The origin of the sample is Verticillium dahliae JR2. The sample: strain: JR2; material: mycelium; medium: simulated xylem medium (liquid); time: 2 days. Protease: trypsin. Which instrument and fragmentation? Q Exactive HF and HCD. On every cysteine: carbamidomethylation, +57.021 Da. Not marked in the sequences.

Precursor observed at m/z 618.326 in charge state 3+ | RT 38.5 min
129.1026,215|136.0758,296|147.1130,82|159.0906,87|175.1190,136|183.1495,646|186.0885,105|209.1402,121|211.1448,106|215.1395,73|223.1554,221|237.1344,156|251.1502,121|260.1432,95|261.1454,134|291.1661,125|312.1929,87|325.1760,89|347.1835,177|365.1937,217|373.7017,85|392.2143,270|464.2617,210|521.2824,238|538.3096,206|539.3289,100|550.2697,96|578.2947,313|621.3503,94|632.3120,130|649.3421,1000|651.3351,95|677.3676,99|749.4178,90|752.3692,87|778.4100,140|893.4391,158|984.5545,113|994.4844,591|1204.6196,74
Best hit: HVQVGQPITDTVWTGSK (secure, 99%)
Calculated mass: 1851.9479 Da
Bonds covered: 14 of 16
Marked peaks:
y1-H2O: 129.1026
y1: 147.1130
imm W: 159.0906
internal-PI-CO: 183.1495
internal-GQ: 186.0885
a2: 209.1402
internal-PI: 211.1448
internal-IT: 215.1395
b2: 237.1344
b5 2+: 261.1454
y3: 291.1661
internal-PIT: 312.1929
b6 2+: 325.1760
b3-H2O: 347.1835
b3: 365.1937
b7 2+: 373.7017
y4: 392.2143
b4: 464.2617
b5: 521.2824
y5: 578.2947
a6: 621.3503
b6-NH3: 632.3120
b6: 649.3421
y6: 677.3676
y7: 778.4100
y8: 893.4391
y9: 994.4844
y11: 1204.6196